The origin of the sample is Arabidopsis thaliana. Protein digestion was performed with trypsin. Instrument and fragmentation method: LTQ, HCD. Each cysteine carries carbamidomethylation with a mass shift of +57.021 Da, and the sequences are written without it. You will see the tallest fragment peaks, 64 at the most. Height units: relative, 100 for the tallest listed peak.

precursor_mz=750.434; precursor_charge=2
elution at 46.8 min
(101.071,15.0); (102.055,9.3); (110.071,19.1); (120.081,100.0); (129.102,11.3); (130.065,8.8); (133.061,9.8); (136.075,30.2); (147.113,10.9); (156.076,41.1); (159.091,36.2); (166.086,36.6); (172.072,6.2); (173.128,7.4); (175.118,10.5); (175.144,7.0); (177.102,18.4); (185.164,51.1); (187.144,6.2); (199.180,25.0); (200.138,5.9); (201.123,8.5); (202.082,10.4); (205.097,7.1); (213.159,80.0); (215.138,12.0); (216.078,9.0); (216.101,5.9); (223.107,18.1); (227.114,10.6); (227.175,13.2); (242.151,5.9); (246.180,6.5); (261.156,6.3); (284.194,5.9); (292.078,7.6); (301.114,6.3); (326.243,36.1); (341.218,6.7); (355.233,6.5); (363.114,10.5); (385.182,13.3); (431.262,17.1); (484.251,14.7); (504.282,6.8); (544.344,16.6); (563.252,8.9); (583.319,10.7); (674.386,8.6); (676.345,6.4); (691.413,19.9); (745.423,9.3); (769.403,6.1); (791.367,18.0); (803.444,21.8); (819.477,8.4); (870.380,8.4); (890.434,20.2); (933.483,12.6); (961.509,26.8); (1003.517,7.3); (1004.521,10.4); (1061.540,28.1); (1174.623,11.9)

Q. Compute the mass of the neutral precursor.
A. 1498.853 Da, which is the difference m/z − 1.00728 multiplied by 2.

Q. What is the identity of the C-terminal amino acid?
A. That is lysine (K).

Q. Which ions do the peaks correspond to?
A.
- y1, 147.113
- y2, 261.156
- y5, 504.282
- y7, 674.386
- y8, 745.423
- y10, 933.483
- y11, 1004.521
- y12, 1061.540
- y13, 1174.623
- b2, 213.159
- b3, 326.243
- y1-H2O, 129.102
- a2, 185.164
- internal IGA, 242.151
- internal IIGA, 355.233

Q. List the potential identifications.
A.
  IVIIGAGMAGLTAANK [high]